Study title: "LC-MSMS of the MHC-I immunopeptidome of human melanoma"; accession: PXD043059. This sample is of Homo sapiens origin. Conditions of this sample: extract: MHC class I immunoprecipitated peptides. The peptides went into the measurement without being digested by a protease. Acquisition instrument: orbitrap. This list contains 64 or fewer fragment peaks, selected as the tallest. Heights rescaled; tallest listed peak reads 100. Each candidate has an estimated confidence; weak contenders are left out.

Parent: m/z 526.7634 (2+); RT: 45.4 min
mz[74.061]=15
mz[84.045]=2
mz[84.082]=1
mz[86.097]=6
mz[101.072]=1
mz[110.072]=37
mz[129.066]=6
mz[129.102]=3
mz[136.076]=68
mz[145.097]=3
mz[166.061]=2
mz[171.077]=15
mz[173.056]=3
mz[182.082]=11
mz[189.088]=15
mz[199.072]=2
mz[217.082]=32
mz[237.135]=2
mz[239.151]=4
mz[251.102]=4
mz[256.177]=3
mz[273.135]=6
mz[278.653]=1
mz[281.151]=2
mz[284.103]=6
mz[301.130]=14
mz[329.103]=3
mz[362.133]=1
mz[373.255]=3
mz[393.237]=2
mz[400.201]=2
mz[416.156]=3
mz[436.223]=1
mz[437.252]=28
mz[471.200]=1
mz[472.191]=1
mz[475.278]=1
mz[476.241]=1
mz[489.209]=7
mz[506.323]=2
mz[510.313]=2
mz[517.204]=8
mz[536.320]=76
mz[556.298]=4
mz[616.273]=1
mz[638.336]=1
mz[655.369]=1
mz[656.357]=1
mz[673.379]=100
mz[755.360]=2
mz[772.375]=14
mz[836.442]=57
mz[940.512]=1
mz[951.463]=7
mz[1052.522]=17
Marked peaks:
m/z 74.061: a1
m/z 110.072: H immonium
m/z 136.076: Y immonium
m/z 182.082: y1
m/z 189.088: a2
m/z 199.072: b2-H2O
m/z 217.082: b2
m/z 237.135: int HV
m/z 256.177: int VR
m/z 273.135: int YH-CO
m/z 281.151: y2
m/z 301.130: int YH
m/z 362.133: b3-H2O
m/z 393.237: int HVR
m/z 400.201: int YHV
m/z 416.156: int DYH
m/z 436.223: b7^2
m/z 437.252: y3
m/z 476.241: y7^2
m/z 489.209: a4
m/z 517.204: b4
m/z 536.320: y4
m/z 556.298: int YHVR
m/z 616.273: b5
m/z 656.357: y5-NH3
m/z 673.379: y5
m/z 772.375: b6
m/z 836.442: y6
m/z 951.463: y7
m/z 1052.522: parent
What it could be:
1. TDYHVRVY, probability 99%
Modifications: none
Chemical formula: C48H69N13O14
Calculated monoisotopic mass: 1051.5087 Da
Explained intensity: 88%
Protein: Fibronectin type III domain-containing protein 3B (FNDC3B, Q53EP0)
Position in protein: 349-356
Organism: Homo sapiens